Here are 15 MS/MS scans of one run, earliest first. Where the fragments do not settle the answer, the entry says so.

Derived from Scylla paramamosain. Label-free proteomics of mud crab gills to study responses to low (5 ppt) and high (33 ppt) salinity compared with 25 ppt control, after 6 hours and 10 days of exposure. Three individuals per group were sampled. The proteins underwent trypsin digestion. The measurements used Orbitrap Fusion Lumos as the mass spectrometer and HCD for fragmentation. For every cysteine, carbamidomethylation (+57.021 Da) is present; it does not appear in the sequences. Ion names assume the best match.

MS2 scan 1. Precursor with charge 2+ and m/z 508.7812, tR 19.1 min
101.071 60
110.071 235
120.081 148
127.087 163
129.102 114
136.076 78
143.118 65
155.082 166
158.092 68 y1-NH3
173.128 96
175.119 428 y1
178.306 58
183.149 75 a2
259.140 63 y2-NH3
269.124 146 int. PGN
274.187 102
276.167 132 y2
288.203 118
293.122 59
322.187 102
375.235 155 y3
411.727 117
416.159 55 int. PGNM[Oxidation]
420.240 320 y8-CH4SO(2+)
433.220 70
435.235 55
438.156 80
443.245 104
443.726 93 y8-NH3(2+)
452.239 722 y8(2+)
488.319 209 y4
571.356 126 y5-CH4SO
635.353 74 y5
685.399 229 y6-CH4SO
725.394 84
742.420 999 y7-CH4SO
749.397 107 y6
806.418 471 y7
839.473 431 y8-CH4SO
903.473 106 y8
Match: IPGNM[Oxidation]LVTR, 0.99
PTMs: oxidation on M5 | Elemental formula: C43H77N13O13S | Monoisotopic mass: 1015.5485 Da | Bond coverage: 8 of 8 | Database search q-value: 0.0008

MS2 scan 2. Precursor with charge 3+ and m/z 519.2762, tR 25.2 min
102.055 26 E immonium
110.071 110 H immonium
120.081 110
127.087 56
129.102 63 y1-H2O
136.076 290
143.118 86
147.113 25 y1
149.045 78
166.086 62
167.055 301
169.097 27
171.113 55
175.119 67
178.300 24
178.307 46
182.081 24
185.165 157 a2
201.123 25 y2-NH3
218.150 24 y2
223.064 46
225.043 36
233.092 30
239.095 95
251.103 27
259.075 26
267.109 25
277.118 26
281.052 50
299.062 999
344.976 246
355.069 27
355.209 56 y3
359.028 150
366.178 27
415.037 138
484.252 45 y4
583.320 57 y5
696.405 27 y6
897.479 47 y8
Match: VIGIEM[Oxidation]SNIVEHAK, 0.90
PTMs: oxidation on M6 | Elemental formula: C67H114N18O22S | Monoisotopic mass: 1554.8076 Da | Bond coverage: 7 of 13 | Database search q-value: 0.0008

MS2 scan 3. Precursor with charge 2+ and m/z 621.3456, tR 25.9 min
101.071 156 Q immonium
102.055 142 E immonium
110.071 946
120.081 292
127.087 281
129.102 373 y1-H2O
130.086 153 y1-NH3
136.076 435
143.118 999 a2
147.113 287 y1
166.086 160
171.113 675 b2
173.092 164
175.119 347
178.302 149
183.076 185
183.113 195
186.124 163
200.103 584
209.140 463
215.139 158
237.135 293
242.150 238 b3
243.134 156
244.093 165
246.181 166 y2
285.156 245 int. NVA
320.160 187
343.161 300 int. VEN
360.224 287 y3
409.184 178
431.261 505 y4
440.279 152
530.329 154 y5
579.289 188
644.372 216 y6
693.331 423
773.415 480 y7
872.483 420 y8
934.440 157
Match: GIAQVENVANVK, 0.99
PTMs: none | Elemental formula: C53H92N16O18 | Monoisotopic mass: 1240.6776 Da | Bond coverage: 10 of 11 | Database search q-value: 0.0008

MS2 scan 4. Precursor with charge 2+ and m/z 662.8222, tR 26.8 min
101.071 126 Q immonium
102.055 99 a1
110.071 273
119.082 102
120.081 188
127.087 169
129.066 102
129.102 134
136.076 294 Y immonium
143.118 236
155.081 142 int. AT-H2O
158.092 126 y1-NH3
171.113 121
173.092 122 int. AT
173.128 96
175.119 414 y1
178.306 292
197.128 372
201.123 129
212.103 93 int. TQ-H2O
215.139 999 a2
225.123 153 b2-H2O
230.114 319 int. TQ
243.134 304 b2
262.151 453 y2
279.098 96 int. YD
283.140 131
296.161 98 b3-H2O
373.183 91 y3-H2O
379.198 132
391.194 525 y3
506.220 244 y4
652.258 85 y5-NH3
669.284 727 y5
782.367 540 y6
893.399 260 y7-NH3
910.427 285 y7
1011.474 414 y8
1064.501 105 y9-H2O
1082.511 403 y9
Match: ELATQIYDESR, 0.99
PTMs: none | Elemental formula: C56H89N15O22 | Monoisotopic mass: 1323.6307 Da | Bond coverage: 9 of 10 | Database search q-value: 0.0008

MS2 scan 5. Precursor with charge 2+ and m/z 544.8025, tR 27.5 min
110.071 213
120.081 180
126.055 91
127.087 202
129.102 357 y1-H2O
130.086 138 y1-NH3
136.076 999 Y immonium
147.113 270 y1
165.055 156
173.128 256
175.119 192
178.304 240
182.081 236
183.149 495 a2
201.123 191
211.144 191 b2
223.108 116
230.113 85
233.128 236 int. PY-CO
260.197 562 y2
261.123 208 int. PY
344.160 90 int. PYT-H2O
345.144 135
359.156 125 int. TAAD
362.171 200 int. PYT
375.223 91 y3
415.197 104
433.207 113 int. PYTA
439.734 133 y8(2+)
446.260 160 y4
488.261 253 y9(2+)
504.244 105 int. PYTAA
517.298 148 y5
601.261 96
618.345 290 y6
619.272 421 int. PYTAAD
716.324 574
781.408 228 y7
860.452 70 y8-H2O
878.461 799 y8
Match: LPPYTAADLK, 0.99
PTMs: none | Elemental formula: C51H81N11O15 | Monoisotopic mass: 1087.5914 Da | Bond coverage: 9 of 9 | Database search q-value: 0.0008

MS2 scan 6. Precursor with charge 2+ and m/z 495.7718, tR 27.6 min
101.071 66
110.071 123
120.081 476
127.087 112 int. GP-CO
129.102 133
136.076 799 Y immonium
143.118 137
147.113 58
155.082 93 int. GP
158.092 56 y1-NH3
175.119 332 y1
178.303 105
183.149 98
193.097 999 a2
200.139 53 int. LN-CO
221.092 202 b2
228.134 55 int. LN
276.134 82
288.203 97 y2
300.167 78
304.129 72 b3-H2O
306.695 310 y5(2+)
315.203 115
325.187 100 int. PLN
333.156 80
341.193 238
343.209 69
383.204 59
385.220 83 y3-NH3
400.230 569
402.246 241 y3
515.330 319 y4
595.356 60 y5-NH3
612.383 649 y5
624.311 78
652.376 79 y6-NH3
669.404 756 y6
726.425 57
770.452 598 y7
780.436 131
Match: GYTGPLNLR, 0.99
PTMs: none | Elemental formula: C44H71N13O13 | Monoisotopic mass: 989.5294 Da | Bond coverage: 7 of 8 | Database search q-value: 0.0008

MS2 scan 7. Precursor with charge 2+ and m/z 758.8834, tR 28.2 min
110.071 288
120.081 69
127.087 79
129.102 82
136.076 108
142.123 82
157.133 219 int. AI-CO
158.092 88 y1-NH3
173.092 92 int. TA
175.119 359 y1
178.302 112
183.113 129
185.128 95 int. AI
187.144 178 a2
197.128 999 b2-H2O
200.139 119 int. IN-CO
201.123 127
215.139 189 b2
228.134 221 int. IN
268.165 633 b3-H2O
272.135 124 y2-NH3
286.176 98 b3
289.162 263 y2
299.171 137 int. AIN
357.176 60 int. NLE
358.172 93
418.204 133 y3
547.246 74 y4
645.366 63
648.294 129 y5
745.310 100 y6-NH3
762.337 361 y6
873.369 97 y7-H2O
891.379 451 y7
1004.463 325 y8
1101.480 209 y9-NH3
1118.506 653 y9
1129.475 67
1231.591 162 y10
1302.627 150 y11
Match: LTAINLENTEENR, 0.99
PTMs: none | Elemental formula: C62H105N19O25 | Monoisotopic mass: 1515.7529 Da | Bond coverage: 11 of 12 | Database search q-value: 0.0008

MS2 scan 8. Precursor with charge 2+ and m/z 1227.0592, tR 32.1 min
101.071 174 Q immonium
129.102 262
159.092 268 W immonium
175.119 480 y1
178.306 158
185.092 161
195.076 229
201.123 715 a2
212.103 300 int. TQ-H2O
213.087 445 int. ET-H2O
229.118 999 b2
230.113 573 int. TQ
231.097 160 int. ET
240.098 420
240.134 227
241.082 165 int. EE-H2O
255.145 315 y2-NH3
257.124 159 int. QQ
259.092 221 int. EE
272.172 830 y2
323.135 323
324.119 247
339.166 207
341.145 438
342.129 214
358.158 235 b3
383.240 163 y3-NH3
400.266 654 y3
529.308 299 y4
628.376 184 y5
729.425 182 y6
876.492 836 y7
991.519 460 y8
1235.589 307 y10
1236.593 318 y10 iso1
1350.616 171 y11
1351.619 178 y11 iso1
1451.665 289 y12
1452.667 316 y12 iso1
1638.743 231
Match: VEETQQTWTDEDDFTVEKPR, 0.99
PTMs: none | Elemental formula: C105H157N27O41 | Monoisotopic mass: 2452.1030 Da | Bond coverage: 13 of 19 | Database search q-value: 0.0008

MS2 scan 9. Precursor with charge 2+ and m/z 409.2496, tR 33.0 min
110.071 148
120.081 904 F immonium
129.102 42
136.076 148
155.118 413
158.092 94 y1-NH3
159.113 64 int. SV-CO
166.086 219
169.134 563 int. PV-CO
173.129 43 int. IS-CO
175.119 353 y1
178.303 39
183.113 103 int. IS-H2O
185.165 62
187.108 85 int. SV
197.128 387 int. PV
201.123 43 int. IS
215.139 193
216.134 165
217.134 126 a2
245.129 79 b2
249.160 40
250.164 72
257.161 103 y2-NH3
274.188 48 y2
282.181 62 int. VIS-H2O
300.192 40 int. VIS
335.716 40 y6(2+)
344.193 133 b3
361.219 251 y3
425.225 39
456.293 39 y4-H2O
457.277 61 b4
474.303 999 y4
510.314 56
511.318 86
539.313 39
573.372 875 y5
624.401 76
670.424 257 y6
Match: FPVISVR, 0.99
PTMs: none | Elemental formula: C39H64N10O9 | Monoisotopic mass: 816.4858 Da | Bond coverage: 6 of 6 | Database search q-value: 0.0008

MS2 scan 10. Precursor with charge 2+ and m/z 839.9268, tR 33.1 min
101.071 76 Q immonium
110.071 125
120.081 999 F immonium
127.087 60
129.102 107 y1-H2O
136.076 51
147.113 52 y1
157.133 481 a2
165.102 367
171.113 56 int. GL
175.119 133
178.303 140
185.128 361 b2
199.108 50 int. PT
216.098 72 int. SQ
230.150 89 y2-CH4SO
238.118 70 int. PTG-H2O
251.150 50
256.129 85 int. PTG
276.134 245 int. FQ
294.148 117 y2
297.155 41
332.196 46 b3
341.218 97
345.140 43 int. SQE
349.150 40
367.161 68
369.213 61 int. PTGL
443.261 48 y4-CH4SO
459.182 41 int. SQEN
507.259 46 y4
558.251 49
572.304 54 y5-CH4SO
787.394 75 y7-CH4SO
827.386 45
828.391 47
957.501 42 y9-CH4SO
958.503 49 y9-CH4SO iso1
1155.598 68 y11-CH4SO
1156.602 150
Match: AIFQPTGLSQENVM[Oxidation]K, 0.90
PTMs: oxidation on M14 | Elemental formula: C73H119N19O24S | Monoisotopic mass: 1677.8396 Da | Bond coverage: 5 of 14 | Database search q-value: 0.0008

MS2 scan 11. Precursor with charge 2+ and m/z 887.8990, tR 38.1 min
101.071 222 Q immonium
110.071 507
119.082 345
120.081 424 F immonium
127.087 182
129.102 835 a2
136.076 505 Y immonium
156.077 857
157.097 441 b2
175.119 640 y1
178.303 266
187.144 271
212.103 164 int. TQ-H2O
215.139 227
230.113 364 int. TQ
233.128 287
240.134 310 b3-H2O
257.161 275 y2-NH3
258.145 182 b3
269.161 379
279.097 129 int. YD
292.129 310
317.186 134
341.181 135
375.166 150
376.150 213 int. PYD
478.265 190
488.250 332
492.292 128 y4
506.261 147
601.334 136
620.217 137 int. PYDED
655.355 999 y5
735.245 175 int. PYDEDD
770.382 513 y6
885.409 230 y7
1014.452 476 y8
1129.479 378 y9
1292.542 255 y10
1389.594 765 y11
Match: GVTQPYDEDDYAFVR, 0.99
PTMs: none | Elemental formula: C79H111N19O28 | Monoisotopic mass: 1773.7846 Da | Bond coverage: 11 of 14 | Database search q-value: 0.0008

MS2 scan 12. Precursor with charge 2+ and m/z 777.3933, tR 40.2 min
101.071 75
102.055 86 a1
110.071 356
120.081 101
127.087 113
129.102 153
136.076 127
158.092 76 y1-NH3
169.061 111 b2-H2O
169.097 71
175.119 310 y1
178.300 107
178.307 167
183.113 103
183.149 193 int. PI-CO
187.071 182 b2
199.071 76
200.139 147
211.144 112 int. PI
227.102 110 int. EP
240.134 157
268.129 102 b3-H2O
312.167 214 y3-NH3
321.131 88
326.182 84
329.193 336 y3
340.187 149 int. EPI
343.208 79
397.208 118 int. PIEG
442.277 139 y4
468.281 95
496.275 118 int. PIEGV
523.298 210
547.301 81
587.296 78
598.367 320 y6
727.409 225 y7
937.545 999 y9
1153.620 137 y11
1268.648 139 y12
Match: EGVDSEPIEGVLPGR, 0.99
PTMs: none | Elemental formula: C66H108N18O25 | Monoisotopic mass: 1552.7733 Da | Bond coverage: 9 of 14 | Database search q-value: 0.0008

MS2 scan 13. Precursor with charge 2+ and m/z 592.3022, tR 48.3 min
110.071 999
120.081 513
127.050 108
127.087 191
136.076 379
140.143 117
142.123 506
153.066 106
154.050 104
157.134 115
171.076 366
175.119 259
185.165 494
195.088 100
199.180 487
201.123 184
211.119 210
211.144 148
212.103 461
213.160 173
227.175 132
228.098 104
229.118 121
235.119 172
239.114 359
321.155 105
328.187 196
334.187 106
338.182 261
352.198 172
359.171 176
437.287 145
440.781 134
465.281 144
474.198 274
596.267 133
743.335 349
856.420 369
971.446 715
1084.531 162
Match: unknown

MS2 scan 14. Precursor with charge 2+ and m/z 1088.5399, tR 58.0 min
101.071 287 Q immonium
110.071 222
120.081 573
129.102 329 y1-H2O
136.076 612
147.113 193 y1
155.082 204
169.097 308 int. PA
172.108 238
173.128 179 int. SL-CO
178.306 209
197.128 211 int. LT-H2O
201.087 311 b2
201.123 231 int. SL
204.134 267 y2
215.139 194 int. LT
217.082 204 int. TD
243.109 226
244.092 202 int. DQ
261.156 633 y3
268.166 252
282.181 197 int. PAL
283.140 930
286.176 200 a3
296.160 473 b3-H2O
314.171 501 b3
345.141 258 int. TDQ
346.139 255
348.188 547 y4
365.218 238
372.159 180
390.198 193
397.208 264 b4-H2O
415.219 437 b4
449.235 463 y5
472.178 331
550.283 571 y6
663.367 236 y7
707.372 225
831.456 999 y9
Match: [Acetyl]-ASLTDQLM[Oxidation]AEVQPALTTSGGK, 0.99
PTMs: acetylation on the N-terminus and oxidation on M8 | Elemental formula: C91H154N24O35S | Monoisotopic mass: 2175.0729 Da | Bond coverage: 11 of 20 | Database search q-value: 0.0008

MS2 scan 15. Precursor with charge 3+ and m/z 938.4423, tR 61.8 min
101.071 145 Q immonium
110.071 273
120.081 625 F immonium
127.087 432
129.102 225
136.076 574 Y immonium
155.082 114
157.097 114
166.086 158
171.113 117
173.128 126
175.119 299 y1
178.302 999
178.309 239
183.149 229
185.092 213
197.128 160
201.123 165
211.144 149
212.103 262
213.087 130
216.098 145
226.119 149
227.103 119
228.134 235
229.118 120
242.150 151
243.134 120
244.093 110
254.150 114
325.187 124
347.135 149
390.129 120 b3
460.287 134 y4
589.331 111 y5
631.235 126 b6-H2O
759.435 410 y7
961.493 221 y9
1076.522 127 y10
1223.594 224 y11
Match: [Gln->pyro-Glu]-QDYGTTSQINEGLTVFDSDGLELATR, 0.90
PTMs: cyclisation to pyroglutamate on the N-terminus | Elemental formula: C120H185N31O47 | Monoisotopic mass: 2812.3039 Da | Bond coverage: 8 of 25 | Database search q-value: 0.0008